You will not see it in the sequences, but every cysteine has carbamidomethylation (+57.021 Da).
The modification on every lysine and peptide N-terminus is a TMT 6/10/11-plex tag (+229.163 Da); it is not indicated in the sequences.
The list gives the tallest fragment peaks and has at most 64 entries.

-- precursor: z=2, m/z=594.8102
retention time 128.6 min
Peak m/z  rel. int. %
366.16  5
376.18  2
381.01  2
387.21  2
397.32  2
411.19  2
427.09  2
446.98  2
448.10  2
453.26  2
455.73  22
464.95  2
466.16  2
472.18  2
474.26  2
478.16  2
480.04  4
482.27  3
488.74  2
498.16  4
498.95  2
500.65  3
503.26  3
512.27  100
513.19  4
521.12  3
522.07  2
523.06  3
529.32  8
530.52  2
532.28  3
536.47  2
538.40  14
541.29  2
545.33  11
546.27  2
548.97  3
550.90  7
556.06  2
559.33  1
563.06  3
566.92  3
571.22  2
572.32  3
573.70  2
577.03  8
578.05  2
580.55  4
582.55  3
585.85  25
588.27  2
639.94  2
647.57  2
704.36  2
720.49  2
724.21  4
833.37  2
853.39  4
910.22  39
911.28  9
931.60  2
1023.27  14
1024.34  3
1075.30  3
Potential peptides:
* FAFEEGLF - probable
Modified residues: only the fixed ones
Molecular formula: C56[13C]4H82N9[15N]O15
Precursor error: -0.6 ppm
Backbone bonds with an ion: 4 of 7
From protein: Alanine aminotransferase 1 (Gpt, Q8QZR5)
Protein's organism: Mus musculus
Order not shown by the fragments: F1-E4
Fragment annotation: 464.95 -> y4 | 585.85 -> precursor-18^2 | 724.21 -> b4 | 853.39 -> b5 | 910.22 -> b6 | 911.28 -> b6 M+1 | 1023.27 -> b7 | 1024.34 -> b7 M+1

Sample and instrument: The sample material stems from Mus musculus. Conditions of this sample: material: jejunal tissue. Proteolysis was carried out with trypsin. For these measurements the instrument was Orbitrap Fusion Lumos and fragmentation was done by CID. Fragment m/z values are accurate only to about 0.5.